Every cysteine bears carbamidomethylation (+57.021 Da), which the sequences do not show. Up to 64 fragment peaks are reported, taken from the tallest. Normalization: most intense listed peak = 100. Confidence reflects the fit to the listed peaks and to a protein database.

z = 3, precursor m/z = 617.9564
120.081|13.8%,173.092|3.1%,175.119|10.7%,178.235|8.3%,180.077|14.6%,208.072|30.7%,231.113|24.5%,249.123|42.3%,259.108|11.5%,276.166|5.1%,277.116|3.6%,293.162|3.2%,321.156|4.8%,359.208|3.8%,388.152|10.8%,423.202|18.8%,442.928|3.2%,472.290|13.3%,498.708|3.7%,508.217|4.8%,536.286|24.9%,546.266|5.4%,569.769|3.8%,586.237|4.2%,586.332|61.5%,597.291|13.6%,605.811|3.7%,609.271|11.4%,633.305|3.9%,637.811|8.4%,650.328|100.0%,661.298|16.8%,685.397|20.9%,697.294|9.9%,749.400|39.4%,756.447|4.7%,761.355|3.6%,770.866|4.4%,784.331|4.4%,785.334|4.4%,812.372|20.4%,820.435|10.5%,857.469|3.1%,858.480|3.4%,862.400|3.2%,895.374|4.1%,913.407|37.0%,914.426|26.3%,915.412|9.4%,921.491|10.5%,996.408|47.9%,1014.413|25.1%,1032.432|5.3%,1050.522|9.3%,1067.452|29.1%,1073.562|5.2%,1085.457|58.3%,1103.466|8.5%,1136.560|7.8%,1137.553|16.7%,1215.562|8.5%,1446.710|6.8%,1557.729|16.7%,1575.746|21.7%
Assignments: y1 +R at 175.119 | y2 +T at 276.166 | y3 +M(+15.99) at 423.202 | y4 +L at 536.286 | y5 +N at 650.328 | y6 +V at 749.400 | y7 +A at 820.435 | y8 +T at 921.491 | y9 +E at 1050.522 | y10 +S at 1137.553 | y11^2 +H at 637.811 | y13 +AT at 1446.710 | y14 +E at 1575.746 | b2 +EF at 277.116 | b9 at 1032.432 | b10 +A at 1103.466 | y4-CH4SO at 472.290 | y5-CH4SO at 586.332 | y5-NH3 at 633.305 | y6-CH4SO at 685.397 | y10-CH4SO at 1073.562 | y11-CH4SO^2 at 605.811 | y14-H2O at 1557.729 | b2-H2O at 259.108 | b3-H2O at 388.152 | b6-H2O at 697.294 | b7-H2O at 784.331 | b9-H2O at 1014.413 | b10-H2O at 1085.457 | a2 at 249.123 | internal AT at 173.092 | F immonium at 120.081 | b7-H2O+i at 785.334
Suggested sequence: EFEATHSETAVNLM(+15.99)TR
Confidence: 99%
Formula: C77H122N22O29S
Share of listed intensity explained: 62%
Bond coverage: 13 of 15
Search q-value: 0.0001
Protein match: Uncharacterized protein LOC113494159 isoform X1 (LOC113494159, A0A7E5VIY4)
Residues whose order the peaks leave open: E1-F2, A4-T5

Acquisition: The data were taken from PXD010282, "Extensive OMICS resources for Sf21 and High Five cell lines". The study covers Spodoptera frugiperda and Trichoplusia ni. Sample details: strain: High Five; material: cells; extract: tryptic peptides, high pH reversed-phase prefractionated; method: MaxQuant Andromeda peak list, HCD FTMS. Digested with trypsin. The software merged each recognised isotope cluster into one peak at charge 1.